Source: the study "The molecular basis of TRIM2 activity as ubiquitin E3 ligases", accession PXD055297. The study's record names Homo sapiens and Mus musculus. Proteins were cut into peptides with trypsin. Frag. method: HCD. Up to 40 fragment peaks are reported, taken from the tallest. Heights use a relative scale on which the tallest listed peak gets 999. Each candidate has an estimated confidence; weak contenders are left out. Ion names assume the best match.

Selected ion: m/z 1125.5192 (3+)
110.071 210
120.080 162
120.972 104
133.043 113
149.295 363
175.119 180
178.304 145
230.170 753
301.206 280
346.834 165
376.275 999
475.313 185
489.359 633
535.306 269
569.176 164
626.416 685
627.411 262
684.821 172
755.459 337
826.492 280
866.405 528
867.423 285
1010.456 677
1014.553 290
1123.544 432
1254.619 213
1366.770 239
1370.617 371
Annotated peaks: y1 376.275; y2 489.359; y3 626.416; y4 755.459; y5 826.492; y7 1014.553; b1 301.206; b3 535.306; b6 866.405; b8 1010.456; b9 1123.544; imm(H) 110.071; imm(F) 120.080; cleaved tag 230.170
Peptide: [+229.1629]-ASFSEDGSLMDGGMDLNM[+15.9949]EQGMAEHLK[+229.1629]
Assignment confidence: low
Other contenders: [+229.1629]-ASFSEDGSLMDGGM[+15.9949]DLNMEQGMAEHLK[+229.1629], very low; [+229.1629]-ASFSEDGSLM[+15.9949]DGGMDLNMEQGMAEHLK[+229.1629], very low
Positional isomers that this scan does not fully resolve.
Source protein: Transmembrane protein 208 (Tmem208, Q9CR96)
Taxon: Mus musculus
Precursor neutral mass: 3373.536 Da